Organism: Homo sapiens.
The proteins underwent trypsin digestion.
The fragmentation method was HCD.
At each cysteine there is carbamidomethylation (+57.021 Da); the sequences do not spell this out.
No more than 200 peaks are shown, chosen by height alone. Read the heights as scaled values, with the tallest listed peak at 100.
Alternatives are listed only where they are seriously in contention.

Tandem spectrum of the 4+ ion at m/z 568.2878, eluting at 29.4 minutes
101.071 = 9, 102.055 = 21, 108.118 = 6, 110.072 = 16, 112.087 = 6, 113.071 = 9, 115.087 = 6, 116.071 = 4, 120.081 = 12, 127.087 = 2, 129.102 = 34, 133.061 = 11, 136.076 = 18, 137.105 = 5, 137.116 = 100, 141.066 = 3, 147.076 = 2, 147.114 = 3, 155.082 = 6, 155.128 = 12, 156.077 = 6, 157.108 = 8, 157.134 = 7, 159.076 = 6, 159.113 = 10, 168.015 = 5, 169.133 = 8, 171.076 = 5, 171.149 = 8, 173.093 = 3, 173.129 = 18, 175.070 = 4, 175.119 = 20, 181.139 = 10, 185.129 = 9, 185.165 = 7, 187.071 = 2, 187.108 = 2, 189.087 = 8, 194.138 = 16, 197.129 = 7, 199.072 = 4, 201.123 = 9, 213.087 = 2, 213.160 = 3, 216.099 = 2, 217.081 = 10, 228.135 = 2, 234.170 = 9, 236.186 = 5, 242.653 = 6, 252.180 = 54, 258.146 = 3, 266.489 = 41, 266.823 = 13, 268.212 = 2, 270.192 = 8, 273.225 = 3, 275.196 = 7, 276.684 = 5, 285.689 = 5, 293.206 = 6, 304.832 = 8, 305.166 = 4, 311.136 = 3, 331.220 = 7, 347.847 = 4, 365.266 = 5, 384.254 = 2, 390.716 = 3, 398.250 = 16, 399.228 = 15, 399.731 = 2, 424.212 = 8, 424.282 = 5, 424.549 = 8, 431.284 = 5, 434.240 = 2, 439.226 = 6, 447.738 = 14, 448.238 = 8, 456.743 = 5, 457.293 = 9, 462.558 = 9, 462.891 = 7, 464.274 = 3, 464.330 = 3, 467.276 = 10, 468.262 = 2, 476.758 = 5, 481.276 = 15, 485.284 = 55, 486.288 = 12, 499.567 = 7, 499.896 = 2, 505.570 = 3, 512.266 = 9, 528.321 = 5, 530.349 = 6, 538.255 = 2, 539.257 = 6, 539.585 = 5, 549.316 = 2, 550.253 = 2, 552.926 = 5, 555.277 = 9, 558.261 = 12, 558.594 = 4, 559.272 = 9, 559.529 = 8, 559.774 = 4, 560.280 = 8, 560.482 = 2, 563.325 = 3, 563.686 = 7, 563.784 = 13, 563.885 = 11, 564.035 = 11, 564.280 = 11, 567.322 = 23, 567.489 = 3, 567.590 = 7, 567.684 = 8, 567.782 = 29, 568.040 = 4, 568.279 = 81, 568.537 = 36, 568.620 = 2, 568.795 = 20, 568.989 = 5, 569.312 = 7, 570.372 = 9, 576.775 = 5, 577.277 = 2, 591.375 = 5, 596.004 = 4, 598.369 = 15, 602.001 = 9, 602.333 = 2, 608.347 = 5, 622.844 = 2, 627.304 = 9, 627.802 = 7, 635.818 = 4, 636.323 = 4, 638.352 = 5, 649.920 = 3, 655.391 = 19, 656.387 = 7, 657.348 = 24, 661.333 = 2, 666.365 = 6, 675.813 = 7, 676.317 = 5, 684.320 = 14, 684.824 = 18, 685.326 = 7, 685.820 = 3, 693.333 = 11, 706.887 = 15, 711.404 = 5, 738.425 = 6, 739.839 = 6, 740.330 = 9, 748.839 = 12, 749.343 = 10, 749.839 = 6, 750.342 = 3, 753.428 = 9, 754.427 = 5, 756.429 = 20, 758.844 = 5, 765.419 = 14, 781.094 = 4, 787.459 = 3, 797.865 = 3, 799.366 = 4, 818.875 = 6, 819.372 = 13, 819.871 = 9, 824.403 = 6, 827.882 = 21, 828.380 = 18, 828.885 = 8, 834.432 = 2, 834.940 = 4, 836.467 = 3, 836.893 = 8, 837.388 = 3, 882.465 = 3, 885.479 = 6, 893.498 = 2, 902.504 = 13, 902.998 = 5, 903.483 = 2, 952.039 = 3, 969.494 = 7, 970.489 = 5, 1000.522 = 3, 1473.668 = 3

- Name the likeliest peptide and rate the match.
  RLQSIGTENTEEN(deam)RRFYR
Certainty: highly likely

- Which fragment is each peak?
    485.284 b4
  252.180 b2-H2O
  266.489 y5³⁺
  827.882 y13-H2O²⁺
  102.055 E immonium
  756.429 b7
  175.119 y1
  655.391 b6
  828.380 y13-H2O²⁺ M+1
  173.129 int(SI-CO)
  136.076 Y immonium
  684.824 y10-NH3²⁺
  398.250 b3
  399.228 y5²⁺
  598.369 b5
  684.320 y10-H2O²⁺
  563.784 precursor-H2O⁴⁺
  266.823 y5³⁺ M+1
  748.839 y11-H2O²⁺
  558.261 y13³⁺
  486.288 b4 M+1
  120.081 F immonium
  564.035 precursor-NH3⁴⁺
  564.280 precursor-NH3⁴⁺ M+1
  693.333 y10²⁺
  467.276 b4-H2O
  749.343 y11-H2O²⁺ M+1
  570.372 a5
  101.071 Q immonium
  201.123 int(SI)
  512.266 y7-H2O²⁺
  462.558 y10³⁺
  627.304 y9-H2O²⁺
  424.549 y9³⁺
  157.108 y1-H2O
  828.885 y13-H2O²⁺ M+2
  836.893 y13²⁺
  304.832 y6³⁺
  270.192 b2
  627.802 y9-H2O²⁺ M+1
  685.326 y10-NH3²⁺ M+1
  462.891 y10³⁺ M+1
  885.479 b8
  749.839 y11-H2O²⁺ M+2
  112.087 R-NH3 immonium
  738.425 b7-H2O
  159.076 int(GT)
  539.257 y12³⁺
  576.775 y8-H2O²⁺
  456.743 y6²⁺
  799.366 y12-H2O²⁺
  305.166 y6³⁺ M+1
  558.594 y13³⁺ M+1
  347.847 y7³⁺
  750.342 y11-H2O²⁺ M+3
  837.388 y13²⁺ M+1
  141.066 int(GT-H2O)
  258.146 int(SIG)
  505.570 y11³⁺
  390.716 y5-NH3²⁺
  1473.668 b13
  216.099 int(QS)
  434.240 b8-H2O²⁺
  577.277 y8-H2O²⁺ M+1
  127.087 b2-NH3²⁺
  468.262 b4-NH3
  399.731 y5²⁺ M+1

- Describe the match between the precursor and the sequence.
  Calculated m/z: 568.2873; error: +0.9 ppm.

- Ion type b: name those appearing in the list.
  b2, b3, b4, b5, b6, b7, b8 and b13.